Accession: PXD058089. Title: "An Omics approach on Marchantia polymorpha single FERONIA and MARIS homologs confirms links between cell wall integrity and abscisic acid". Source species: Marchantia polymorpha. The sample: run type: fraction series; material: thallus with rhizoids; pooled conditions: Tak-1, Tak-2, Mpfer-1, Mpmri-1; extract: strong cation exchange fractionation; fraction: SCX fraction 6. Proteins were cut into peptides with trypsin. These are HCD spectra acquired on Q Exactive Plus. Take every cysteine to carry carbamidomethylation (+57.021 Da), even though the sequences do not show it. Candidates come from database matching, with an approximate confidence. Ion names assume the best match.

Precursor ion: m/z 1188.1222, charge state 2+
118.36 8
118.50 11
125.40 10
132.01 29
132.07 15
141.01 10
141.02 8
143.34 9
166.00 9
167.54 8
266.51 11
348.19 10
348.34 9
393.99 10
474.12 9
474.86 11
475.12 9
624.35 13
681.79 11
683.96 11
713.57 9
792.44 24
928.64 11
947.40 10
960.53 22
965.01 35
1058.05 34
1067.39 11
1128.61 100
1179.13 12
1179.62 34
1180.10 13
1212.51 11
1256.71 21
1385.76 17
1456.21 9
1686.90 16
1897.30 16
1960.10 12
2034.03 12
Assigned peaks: y6 at 624.35, y8 at 792.44, y10 at 960.53, y12 at 1128.61, y13 at 1256.71, y14 at 1385.76, y17 at 1686.90, y19++ at 965.01, y21++ at 1058.05, parent-H2O++ at 1179.13, parent-NH3++ at 1179.62
Ranked matches:
  FLADNQTTVEKPAPAPAPSPAPR, probability 90%
Modified residues: none; Chemical formula: C106H167N29O33; Precursor mass error: +0.7 ppm; Bond coverage: 9 of 22; Taxon: Marchantia polymorpha